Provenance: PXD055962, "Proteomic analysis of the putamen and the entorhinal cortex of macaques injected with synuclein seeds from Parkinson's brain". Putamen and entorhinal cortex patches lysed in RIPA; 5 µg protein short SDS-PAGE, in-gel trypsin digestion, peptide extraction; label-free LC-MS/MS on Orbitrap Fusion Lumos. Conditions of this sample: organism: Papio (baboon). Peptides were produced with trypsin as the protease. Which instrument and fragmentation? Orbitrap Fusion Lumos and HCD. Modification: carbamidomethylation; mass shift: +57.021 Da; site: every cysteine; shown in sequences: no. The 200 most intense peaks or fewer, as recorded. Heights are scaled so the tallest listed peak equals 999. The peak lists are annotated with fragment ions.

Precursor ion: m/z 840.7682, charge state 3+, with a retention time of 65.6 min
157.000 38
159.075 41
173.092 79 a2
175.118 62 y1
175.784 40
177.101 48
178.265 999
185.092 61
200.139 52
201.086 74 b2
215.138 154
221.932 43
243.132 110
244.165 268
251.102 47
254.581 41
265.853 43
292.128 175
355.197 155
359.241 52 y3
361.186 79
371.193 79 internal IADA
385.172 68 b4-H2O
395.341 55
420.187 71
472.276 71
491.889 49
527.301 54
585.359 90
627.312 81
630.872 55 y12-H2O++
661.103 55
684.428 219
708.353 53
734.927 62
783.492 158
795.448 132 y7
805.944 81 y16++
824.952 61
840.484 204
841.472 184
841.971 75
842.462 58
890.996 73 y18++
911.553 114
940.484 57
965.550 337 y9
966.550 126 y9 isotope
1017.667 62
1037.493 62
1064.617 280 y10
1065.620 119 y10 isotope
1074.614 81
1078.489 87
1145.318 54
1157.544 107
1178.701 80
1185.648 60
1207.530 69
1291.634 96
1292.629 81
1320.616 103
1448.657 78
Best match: AETTSSYVASGSTTIVGLHIADALR (very likely, 90%)
PTMs: none
Elemental formula: C108H178N30O39
Calculated monoisotopic mass: 2519.2867 Da
Error: -1.6 ppm
Share of listed intensity explained: 24%
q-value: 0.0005
From protein: Phosphodiesterase (PDE1A, A0A8I5N413)
Location: 434-458
Stretches of unproven order: A1-E2, T3-Y7, V8-A9, S10-I15, G17-L18, H19-D22, A23-L24